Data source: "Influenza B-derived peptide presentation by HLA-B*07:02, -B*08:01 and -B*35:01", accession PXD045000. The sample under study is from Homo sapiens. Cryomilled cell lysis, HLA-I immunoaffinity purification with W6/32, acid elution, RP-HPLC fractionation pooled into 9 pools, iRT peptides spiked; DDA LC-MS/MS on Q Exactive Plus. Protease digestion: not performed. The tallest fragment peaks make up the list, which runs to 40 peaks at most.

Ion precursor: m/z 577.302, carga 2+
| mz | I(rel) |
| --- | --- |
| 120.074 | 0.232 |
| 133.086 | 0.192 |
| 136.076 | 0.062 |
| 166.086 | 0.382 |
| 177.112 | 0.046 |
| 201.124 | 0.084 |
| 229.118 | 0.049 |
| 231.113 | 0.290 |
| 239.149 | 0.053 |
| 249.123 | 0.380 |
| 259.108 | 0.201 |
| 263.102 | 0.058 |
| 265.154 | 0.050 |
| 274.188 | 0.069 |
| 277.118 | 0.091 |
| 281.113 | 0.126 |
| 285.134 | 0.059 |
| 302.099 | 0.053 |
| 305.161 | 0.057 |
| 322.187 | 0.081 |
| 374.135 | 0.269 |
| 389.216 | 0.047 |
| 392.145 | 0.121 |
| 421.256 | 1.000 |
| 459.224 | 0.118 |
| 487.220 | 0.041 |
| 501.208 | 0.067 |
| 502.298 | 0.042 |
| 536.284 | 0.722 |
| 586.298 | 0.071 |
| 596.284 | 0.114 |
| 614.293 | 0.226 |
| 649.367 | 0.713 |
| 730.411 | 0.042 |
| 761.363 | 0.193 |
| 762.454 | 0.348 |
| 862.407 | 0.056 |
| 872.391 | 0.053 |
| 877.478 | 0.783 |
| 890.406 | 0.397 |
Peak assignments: 166.09 y1 +F | 322.19 y2 +R | 421.26 y3 +V | 536.28 y4 +D | 649.37 y5 +L | 762.45 y6 +L | 877.48 y7 +D | 277.12 b2 +EF | 392.15 b3 +D | 305.16 y2-NH3 | 259.11 b2-H2O | 374.14 b3-H2O | 487.22 b4-H2O | 249.12 a2 | 201.12 DL-CO internal | 229.12 DL internal | 263.10 FD internal
Proposed peptide: EFDLLDVRF, probability 99%
Mods: none
Molecular formula: C54H80N12O16
Calculated monoisotopic mass: 1152.5815 Da
Cleavages seen: 7 of 8
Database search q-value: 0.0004
Organism: Homo sapiens
Observed mass: 1152.589 Da
Order not shown by the fragments: E1-F2